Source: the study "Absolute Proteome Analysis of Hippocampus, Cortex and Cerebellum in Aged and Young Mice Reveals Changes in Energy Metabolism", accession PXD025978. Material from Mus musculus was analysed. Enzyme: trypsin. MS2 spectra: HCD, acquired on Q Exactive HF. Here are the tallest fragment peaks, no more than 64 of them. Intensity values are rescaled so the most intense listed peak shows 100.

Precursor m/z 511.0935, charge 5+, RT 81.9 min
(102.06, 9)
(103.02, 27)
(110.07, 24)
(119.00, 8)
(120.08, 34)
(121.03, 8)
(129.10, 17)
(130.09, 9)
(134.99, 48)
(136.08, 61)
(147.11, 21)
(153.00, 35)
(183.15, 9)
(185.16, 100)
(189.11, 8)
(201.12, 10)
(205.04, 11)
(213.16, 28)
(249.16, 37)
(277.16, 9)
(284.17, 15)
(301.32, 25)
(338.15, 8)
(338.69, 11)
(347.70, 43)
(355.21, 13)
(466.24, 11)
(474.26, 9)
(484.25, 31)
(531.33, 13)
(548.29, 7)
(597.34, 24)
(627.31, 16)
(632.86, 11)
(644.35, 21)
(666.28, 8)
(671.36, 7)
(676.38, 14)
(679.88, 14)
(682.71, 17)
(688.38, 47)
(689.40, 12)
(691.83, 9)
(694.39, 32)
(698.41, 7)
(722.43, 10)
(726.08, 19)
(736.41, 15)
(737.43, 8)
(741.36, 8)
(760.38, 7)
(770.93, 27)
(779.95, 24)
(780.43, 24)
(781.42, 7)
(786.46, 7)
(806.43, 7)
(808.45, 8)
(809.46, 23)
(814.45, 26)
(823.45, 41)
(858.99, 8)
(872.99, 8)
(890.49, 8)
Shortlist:
#1 LVYILNRDAAARLTISSPLEAHK [0.99]
Mods: none
Elemental formula: C114H191N33O33
Intensity explained: 51%
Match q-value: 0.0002
Measured neutral mass: 2550.431 Da
Peak labels: a2 185.16, imm(Y) 136.08, y19^3+ 688.38, y6^2+ 347.70, internal-YI-28 249.16, y6 694.39, y4 484.25, b2 213.16, y21^3+ 780.43, imm(H) 110.07, y5 597.34, y1 147.11, y20^3+ 726.08, y1-18 129.10, y2 284.17, y3 355.21, y4-18 466.24, y6-18^2+ 338.69, internal-IS 201.12, y1-17 130.09, internal-YI 277.16, imm(E) 102.06, internal-EAH 338.15, y7 781.42, internal-PLEAH 548.29